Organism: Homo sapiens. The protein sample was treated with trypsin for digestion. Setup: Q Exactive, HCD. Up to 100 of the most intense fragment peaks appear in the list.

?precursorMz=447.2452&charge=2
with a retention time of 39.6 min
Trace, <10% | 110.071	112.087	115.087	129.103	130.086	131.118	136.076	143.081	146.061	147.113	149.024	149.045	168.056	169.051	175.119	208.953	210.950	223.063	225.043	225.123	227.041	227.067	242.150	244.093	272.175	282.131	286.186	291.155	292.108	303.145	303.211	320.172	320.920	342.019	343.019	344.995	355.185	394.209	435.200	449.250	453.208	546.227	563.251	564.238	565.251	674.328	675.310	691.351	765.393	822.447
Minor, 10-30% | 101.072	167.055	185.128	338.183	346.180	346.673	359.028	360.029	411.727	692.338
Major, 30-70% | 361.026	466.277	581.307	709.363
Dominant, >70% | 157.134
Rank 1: ALQDYRK
Confidence in the match: secure, 99%
Modified residues: none | Formula: C39H64N12O12 | Calculated mass: 892.4767 Da | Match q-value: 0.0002 | Protein: 26S proteasome regulatory subunit 10B (PSMC6, P62333) | Location: 8-14 | Observed mass: 892.476 Da | Residues whose order the peaks leave open: none
Annotation: 157.134 (a2); 466.277 (y3); 709.363 (y5); 581.307 (y4); 346.673 (y5-NH3(2+)); 185.128 (b2); 692.338 (y5-NH3); 346.180 (y5-H2O(2+)); 101.072 (Q immonium); 411.727 (y6(2+)); 355.185 (y5(2+)); 136.076 (Y immonium); 129.103 (y1-H2O); 147.113 (y1); 691.351 (y5-H2O); 449.250 (y3-NH3); 130.086 (y1-NH3); 244.093 (internal-QD); 242.150 (internal-LQ); 303.211 (y2); 822.447 (y6); 286.186 (y2-NH3); 320.172 (internal-YR); 435.200 (internal-DYR); 291.155 (y4(2+)); 112.087 (R-NH3 immonium)